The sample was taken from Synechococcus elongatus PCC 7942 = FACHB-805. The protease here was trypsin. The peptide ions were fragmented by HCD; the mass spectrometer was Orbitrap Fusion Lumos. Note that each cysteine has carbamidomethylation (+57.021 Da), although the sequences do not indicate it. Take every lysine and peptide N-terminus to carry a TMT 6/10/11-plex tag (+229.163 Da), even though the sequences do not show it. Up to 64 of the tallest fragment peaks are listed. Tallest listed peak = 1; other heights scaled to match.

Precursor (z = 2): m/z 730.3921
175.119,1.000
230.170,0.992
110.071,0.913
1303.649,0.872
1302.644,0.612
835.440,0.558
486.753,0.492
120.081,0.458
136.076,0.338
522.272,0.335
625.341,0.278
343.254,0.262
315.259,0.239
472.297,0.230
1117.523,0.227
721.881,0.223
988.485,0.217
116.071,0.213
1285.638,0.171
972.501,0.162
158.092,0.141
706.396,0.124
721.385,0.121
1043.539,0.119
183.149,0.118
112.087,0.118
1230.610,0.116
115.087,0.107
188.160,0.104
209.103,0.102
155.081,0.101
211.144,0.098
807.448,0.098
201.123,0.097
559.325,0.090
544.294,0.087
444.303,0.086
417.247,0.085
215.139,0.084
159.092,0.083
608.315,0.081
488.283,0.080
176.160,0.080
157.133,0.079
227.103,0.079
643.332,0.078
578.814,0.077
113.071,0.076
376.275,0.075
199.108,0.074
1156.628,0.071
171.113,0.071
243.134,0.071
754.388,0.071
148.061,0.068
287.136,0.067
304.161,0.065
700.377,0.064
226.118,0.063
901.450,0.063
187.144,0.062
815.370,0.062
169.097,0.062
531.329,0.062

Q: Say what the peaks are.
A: 175.119 -> y1 | 304.161 -> y2 | 417.247 -> y3 | 488.283 -> y4 | 625.341 -> y5 | 754.388 -> y6 | 901.450 -> y7 | 988.485 -> y8 | 1117.523 -> y9 | 343.254 -> b1 | 472.297 -> b2 | 559.325 -> b3 | 706.396 -> b4 | 835.440 -> b5 | 972.501 -> b6 | 486.753 -> b6(2+) | 1043.539 -> b7 | 522.272 -> b7(2+) | 1156.628 -> b8 | 578.814 -> b8(2+) | 643.332 -> b9(2+) | 158.092 -> y1-NH3 | 287.136 -> y2-NH3 | 608.315 -> y5-NH3 | 315.259 -> a1 | 444.303 -> a2 | 531.329 -> a3 | 807.448 -> a5 | 721.385 -> prec-H2O(2+) | 721.881 -> prec-NH3(2+) | 209.103 -> internal-HA | 215.139 -> internal-LE-CO | 243.134 -> internal-LE | 110.071 -> imm H | 112.087 -> imm R-NH3 | 120.081 -> imm F | 230.170 -> whole tag

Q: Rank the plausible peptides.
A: LESFEHALER
Confidence: 99%
Other contenders: -

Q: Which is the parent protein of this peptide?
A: Threonine synthase (Synpcc7942_1782, Q31MA7), residues 407 to 416.